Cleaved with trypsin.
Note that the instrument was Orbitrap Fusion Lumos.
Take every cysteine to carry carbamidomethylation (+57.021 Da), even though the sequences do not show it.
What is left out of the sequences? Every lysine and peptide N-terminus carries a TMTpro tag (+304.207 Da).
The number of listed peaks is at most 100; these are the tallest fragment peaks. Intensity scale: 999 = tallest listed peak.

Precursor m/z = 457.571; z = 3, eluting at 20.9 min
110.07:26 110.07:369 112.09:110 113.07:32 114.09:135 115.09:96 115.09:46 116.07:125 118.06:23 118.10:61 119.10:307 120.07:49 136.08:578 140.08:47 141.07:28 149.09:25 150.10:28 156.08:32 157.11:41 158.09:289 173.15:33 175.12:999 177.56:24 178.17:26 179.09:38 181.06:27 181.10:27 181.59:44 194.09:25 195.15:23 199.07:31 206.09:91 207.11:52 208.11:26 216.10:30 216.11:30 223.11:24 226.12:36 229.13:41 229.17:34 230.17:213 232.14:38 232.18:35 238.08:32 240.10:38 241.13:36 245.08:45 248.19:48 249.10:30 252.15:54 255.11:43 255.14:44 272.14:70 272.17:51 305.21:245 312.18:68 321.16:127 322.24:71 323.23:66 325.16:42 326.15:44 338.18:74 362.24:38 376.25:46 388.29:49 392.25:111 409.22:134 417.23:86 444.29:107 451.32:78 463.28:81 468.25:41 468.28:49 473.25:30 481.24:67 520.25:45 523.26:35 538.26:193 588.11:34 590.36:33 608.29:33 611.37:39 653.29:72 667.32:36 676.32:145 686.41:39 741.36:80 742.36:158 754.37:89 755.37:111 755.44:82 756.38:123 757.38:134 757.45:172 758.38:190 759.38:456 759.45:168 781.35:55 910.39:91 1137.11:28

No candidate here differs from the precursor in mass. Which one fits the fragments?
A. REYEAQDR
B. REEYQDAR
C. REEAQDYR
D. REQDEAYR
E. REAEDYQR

The answer is D.

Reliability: 99%
Fragment assignments:
immonium R-NH3	112.09
immonium Y	136.08
y1-H2O	157.11
y1-NH3	158.09
y1	175.12
intact tag	305.21
y2-NH3	321.16
y2	338.18
y3	409.22
b4(2+)	417.23
y4-H2O	520.25
y4	538.26
b2	590.36
y5	653.29
y6	781.35
y7	910.39